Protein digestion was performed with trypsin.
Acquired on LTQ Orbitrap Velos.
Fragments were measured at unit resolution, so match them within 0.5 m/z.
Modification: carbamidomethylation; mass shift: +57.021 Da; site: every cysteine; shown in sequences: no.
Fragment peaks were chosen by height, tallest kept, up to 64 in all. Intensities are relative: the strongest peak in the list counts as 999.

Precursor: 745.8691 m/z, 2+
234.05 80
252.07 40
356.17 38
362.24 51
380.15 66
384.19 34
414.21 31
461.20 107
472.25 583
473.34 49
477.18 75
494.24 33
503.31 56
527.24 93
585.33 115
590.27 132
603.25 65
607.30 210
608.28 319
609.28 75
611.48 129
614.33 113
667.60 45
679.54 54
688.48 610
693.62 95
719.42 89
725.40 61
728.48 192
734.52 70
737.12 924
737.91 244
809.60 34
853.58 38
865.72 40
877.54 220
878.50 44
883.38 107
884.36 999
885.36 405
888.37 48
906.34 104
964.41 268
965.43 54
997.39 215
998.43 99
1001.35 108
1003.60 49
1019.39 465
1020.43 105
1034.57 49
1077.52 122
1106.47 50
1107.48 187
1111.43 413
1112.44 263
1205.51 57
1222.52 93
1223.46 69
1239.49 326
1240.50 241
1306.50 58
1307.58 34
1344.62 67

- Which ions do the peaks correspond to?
  461.20 [y3 +FER(+10)] | 608.28 [y4 +F] | 884.36 [y6 +FE] | 997.39 [y7 +I] | 1111.43 [y8 +N] | 1239.49 [y9 +Q] | 688.48 [y10++ +K(+8)] | 252.07 [b2 +DK(+8)] | 380.15 [b3 +Q] | 494.24 [b4 +N] | 607.30 [b5 +I] | 883.38 [b7 +FE] | 1306.50 [b10 +FFE] | 1222.52 [y9-NH3] | 234.05 [b2-H2O] | 362.24 [b3-H2O] | 477.18 [b4-NH3] | 590.27 [b5-NH3] | 737.12 [prec-H2O++] | 609.28 [y4 13C] | 885.36 [y6 13C] | 998.43 [y7 13C] | 1112.44 [y8 13C] | 1223.46 [y9-NH3 13C] | 1240.50 [y9 13C] | 1307.58 [b10 13C]

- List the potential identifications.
  - DK(+8)QNIFEFFER(+10) 90%

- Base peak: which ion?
  Peak m/z 884.36 -> y6: the last 6 residues (FEFFER), charge 1+.

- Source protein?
  CCAAT/enhancer-binding protein zeta (CEBPZ, Q03701), residues 162 to 172.